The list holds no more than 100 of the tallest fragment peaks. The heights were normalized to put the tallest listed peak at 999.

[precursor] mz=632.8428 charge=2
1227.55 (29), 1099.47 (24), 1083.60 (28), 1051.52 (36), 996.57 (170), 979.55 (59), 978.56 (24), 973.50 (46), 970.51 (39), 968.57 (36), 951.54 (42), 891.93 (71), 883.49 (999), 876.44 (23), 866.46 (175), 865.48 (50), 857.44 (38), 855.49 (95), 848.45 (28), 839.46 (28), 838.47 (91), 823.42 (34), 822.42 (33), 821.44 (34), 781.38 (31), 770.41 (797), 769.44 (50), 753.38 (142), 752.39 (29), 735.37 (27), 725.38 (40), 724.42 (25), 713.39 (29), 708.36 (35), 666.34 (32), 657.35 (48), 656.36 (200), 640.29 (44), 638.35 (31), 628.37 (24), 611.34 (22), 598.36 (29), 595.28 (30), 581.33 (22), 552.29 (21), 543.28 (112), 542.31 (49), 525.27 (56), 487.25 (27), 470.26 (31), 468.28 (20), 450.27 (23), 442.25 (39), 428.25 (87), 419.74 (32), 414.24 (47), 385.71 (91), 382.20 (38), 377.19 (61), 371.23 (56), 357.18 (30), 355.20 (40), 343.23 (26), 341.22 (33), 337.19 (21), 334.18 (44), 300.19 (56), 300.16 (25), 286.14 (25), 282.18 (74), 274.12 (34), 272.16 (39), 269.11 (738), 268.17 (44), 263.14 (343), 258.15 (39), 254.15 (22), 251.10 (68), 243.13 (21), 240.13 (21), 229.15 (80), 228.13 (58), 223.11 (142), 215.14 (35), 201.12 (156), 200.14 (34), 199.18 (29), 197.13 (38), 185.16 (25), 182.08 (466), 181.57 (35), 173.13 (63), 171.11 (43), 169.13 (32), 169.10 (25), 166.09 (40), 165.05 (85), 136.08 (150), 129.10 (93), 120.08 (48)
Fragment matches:
m/z 182.08: y1
m/z 269.11: y2
m/z 382.20: y3
m/z 979.55: y8
m/z 171.11: b2
m/z 286.14: b3
m/z 414.24: b4
m/z 543.28: b5
m/z 656.36: b6
m/z 770.41: b7
m/z 385.71: b7++
m/z 883.49: b8
m/z 442.25: b8++
m/z 996.57: b9
m/z 1083.60: b10
m/z 542.31: b10++
m/z 251.10: y2-H2O
m/z 525.27: b5-H2O
m/z 263.14: b5-H2O++
m/z 638.35: b6-H2O
m/z 752.39: b7-H2O
m/z 753.38: b7-NH3
m/z 377.19: b7-NH3++
m/z 865.48: b8-H2O
m/z 866.46: b8-NH3
m/z 978.56: b9-H2O
m/z 258.15: a3
m/z 628.37: a6
m/z 855.49: a8
m/z 968.57: a9
m/z 173.13: int IS-CO
m/z 200.14: int LN-CO
m/z 201.12: int IS
m/z 215.14: int EL-CO
m/z 228.13: int LN
m/z 243.13: int EL
m/z 341.22: int LNI
m/z 357.18: int ELN
m/z 371.23: int KEL
m/z 428.25: int NIIS
m/z 470.26: int ELNI
m/z 136.08: immonium Y
Putative IDs: {"LGDKELNIISY": 0.99}
Modified residues: none; Molecular formula: C57H93N13O19; Intensity explained: 72%; Cleavages seen: 9 of 10; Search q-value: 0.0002; Neutral mass: 1263.671 Da; Order taken from the database: L1-G2

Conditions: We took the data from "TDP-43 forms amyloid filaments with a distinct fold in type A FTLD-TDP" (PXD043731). In terms of species, the sample is from Homo sapiens. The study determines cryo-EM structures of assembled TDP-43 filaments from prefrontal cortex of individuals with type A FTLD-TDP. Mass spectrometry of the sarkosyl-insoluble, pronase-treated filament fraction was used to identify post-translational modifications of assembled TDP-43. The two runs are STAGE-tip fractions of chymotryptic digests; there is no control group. Proteolytic enzyme: chymotrypsin. Spectra were recorded on Orbitrap Eclipse using HCD fragmentation.